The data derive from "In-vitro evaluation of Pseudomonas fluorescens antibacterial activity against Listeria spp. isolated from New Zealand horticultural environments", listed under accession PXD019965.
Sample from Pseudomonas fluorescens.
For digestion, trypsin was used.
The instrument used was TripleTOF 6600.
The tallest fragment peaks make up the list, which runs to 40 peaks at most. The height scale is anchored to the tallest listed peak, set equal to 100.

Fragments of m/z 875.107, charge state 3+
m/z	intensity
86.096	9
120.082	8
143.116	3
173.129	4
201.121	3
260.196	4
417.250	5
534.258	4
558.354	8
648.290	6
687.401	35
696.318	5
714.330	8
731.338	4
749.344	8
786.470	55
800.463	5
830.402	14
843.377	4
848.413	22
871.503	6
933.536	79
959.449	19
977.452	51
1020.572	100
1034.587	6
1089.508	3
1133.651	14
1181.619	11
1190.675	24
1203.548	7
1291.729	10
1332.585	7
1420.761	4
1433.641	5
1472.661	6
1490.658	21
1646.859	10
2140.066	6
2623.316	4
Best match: SIGEFSQVEPEETGLSFVENAILK 99%
Calculated monoisotopic mass: 2622.3065 Da
Bond coverage: 15 of 23
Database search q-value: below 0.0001
Assignments:
m/z 86.096: imm(L/I)
m/z 120.082: imm(F)
m/z 173.129: a2
m/z 201.121: b2
m/z 260.196: y2
m/z 534.258: b5
m/z 558.354: y5
m/z 687.401: y6
m/z 731.338: b7-H2O
m/z 749.344: b7
m/z 786.470: y7
m/z 830.402: b8-H2O
m/z 848.413: b8
m/z 933.536: y8
m/z 959.449: b9-H2O
m/z 977.452: b9
m/z 1020.572: y9
m/z 1133.651: y10
m/z 1190.675: y11
m/z 1203.548: b11
m/z 1291.729: y12
m/z 1332.585: b12
m/z 1420.761: y13
m/z 1433.641: b13
m/z 1472.661: b14-H2O
m/z 1490.658: b14
m/z 1646.859: y15
m/z 2623.316: p